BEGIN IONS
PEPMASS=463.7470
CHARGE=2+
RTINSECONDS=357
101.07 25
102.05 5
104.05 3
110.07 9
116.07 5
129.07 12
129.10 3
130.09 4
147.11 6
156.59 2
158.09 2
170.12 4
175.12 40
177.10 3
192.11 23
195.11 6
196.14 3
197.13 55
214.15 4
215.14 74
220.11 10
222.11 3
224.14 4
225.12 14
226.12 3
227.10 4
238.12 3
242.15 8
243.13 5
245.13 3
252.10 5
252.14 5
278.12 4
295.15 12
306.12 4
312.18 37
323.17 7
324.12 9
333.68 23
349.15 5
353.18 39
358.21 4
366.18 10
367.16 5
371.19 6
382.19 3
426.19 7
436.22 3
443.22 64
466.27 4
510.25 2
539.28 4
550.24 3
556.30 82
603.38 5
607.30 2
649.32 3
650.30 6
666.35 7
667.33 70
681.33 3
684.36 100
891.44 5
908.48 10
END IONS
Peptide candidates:
1. EIQLMHR 0.99
Theoretical neutral mass: 925.4804 Da; Error: -1.0 ppm; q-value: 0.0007
Peaks accounted for:
* 175.12 = y1
* 312.18 = y2
* 443.22 = y3
* 556.30 = y4
* 684.36 = y5
* 243.13 = b2
* 371.19 = b3
* 158.09 = y1-NH3
* 295.15 = y2-NH3
* 426.19 = y3-NH3
* 539.28 = y4-NH3
* 667.33 = y5-NH3
* 225.12 = b2-H2O
* 353.18 = b3-H2O
* 466.27 = b4-H2O
* 102.05 = a1
* 215.14 = a2
* 214.15 = int(IQ-CO)
* 242.15 = int(IQ)
* 382.19 = int(LMH)
* 510.25 = int(QLMH)
* 101.07 = imm(Q)
* 104.05 = imm(M)
* 110.07 = imm(H)

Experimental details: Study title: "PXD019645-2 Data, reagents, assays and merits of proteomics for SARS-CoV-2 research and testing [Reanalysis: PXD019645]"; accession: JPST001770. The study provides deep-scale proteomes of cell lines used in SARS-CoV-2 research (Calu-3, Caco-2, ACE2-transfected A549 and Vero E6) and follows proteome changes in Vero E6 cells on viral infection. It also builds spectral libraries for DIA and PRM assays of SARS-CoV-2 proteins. The digesting enzyme was trypsin. Mass spectrometer: Orbitrap Fusion Lumos.